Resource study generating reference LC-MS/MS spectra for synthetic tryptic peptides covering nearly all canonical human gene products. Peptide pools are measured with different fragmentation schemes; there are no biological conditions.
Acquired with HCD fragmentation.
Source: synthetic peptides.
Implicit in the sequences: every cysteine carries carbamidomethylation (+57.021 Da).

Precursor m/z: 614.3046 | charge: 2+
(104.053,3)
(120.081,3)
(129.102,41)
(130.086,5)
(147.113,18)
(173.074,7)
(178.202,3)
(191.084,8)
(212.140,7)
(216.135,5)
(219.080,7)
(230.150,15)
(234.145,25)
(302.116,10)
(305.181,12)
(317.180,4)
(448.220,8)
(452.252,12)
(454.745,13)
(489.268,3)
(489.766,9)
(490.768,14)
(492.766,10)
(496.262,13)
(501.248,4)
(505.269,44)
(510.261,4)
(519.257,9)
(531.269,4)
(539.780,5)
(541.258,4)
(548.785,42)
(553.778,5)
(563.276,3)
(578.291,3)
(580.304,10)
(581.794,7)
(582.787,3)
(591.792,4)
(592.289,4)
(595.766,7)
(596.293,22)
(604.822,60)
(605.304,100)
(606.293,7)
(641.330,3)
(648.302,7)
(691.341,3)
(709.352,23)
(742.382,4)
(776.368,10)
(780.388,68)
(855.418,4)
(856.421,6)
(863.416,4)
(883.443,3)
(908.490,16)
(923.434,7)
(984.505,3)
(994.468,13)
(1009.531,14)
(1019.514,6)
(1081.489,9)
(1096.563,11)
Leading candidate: MSTKAEQFASK
Match probability: 99%
Modifications: none
Calculated monoisotopic mass: 1226.5965 Da
Peak identities:
(104.053,3) = imm M
(120.081,3) = imm F
(129.102,41) = y1-H2O
(130.086,5) = y1-NH3
(147.113,18) = y1
(173.074,7) = ?
(178.202,3) = ?
(191.084,8) = a2
(212.140,7) = TK-H2O internal
(216.135,5) = y2-H2O
(219.080,7) = b2
(230.150,15) = TK internal
(234.145,25) = y2
(302.116,10) = b3-H2O
(305.181,12) = y3
(317.180,4) = STK internal
(448.220,8) = b4
(452.252,12) = y4
(454.745,13) = y8++
(489.268,3) = ?
(489.766,9) = ?
(490.768,14) = ?
(492.766,10) = ?
(496.262,13) = y9-H2O++
(501.248,4) = b5-H2O
(505.269,44) = y9++
(510.261,4) = ?
(519.257,9) = b5
(531.269,4) = ?
(539.780,5) = y10-H2O++
(541.258,4) = b10++
(548.785,42) = y10++
(553.778,5) = ?
(563.276,3) = ?
(578.291,3) = ?
(580.304,10) = y5
(581.794,7) = ?
(582.787,3) = ?
(591.792,4) = ?
(592.289,4) = ?
(595.766,7) = ?
(596.293,22) = ?
(604.822,60) = ?
(605.304,100) = parent-H2O++
(606.293,7) = ?
(641.330,3) = ?
(648.302,7) = b6
(691.341,3) = y6-H2O
(709.352,23) = y6
(742.382,4) = ?
(776.368,10) = b7
(780.388,68) = y7
(855.418,4) = ?
(856.421,6) = ?
(863.416,4) = ?
(883.443,3) = ?
(908.490,16) = y8
(923.434,7) = b8
(984.505,3) = ?
(994.468,13) = b9
(1009.531,14) = y9
(1019.514,6) = ?
(1081.489,9) = b10
(1096.563,11) = y10